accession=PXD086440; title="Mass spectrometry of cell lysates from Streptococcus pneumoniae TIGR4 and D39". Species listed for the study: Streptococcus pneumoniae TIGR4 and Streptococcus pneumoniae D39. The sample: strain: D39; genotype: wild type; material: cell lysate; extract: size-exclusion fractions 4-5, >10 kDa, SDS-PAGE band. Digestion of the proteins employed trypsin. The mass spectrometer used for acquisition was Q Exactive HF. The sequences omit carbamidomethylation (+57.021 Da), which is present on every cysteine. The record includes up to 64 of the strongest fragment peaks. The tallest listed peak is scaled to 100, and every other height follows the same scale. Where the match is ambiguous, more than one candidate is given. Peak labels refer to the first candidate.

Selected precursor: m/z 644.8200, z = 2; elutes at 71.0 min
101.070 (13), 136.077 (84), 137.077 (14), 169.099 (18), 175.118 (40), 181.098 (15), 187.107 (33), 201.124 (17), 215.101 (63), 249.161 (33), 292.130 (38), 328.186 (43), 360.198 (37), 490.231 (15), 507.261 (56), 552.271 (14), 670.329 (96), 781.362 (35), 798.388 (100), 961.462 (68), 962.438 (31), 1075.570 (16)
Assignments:
175.118 → y1 +R
360.198 → y3 +GQ
507.261 → y4 +F
670.329 → y5 +Y
798.388 → y6 +Q
961.462 → y7 +Y
215.101 → b2 +VD
328.186 → b3 +L
781.362 → y6-NH3
187.107 → a2
292.130 → int YQ
101.070 → Q immonium
136.077 → Y immonium
Suggested sequence: VDLYQYFGQR (0.99)
Modifications: none | Elemental formula: C60H85N15O17 | Calculated monoisotopic mass: 1287.6248 Da | Mass error: +0.5 ppm | Intensity explained: 80% | Bonds covered: 7 of 9 | Source protein: RNA methylase family protein UPF0020, putative (SPD_0341, A0A0H2ZS09) | Location: 369-378 | Organism: Streptococcus pneumoniae | Observed mass: 1287.625 Da | Order taken from the database: V1-D2, G8-Q9